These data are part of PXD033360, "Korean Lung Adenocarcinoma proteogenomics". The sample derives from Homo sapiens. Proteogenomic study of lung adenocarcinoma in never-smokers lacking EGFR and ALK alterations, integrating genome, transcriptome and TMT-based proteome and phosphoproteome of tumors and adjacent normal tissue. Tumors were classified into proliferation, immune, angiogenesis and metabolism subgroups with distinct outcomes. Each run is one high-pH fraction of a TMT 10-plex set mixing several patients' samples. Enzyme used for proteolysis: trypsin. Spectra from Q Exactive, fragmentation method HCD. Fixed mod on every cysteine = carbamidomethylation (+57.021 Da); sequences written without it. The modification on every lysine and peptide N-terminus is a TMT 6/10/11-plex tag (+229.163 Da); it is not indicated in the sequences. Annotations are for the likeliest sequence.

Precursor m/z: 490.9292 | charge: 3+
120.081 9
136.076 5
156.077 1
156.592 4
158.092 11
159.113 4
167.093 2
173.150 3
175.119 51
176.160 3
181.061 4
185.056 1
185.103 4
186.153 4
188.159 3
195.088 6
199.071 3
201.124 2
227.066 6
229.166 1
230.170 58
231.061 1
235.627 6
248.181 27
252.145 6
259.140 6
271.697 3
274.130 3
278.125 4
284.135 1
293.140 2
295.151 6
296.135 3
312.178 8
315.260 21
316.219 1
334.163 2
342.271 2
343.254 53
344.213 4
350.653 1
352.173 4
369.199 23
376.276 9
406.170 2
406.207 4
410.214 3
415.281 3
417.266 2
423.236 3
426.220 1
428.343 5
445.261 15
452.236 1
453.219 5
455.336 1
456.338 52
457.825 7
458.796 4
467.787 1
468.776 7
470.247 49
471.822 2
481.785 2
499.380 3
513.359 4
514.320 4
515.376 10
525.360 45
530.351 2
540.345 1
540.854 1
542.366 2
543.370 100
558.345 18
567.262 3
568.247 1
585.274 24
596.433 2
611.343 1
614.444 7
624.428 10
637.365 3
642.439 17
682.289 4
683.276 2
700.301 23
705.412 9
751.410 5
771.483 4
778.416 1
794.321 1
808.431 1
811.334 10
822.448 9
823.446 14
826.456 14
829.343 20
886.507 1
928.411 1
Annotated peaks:
y1: 175.12
y2: 312.18
y2^2: 156.59
y3: 369.20
y3^2: 185.10
y4: 470.25
y4^2: 235.63
y5: 585.27
y5^2: 293.14
y6: 700.30
y6^2: 350.65
y7: 829.34
y8: 928.41
b1: 343.25
b2: 456.34
b3: 543.37
b4: 642.44
b5: 771.48
b6: 886.51
y1-NH3: 158.09
y2-NH3: 295.15
y3-NH3: 352.17
y4-H2O: 452.24
y4-NH3: 453.22
y5-H2O: 567.26
y5-NH3: 568.25
y5-H2O^2: 284.14
y6-H2O: 682.29
y6-NH3: 683.28
y7-H2O: 811.33
y7-H2O^2: 406.17
b3-H2O: 525.36
b4-H2O: 624.43
a1: 315.26
a2: 428.34
a3: 515.38
a4: 614.44
GH-CO internal: 167.09
GH internal: 195.09
LS internal: 201.12
DD internal: 231.06
TGH-H2O internal: 278.13
TGH internal: 296.14
intact tag: 230.17
Match: ILSVEDDTGHR [0.99]
Modified residues: only the fixed ones
Chemical formula: C59[13C]4H104N17[15N]O22
Calculated mass: 1469.7677 Da
Explained intensity: 72%
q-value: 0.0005
Protein: Stalled ribosome sensor GCN1 (GCN1, Q92616)
Taxon: Homo sapiens
Precursor neutral mass: 1469.766 Da
Cleavage: one end was not made by the enzyme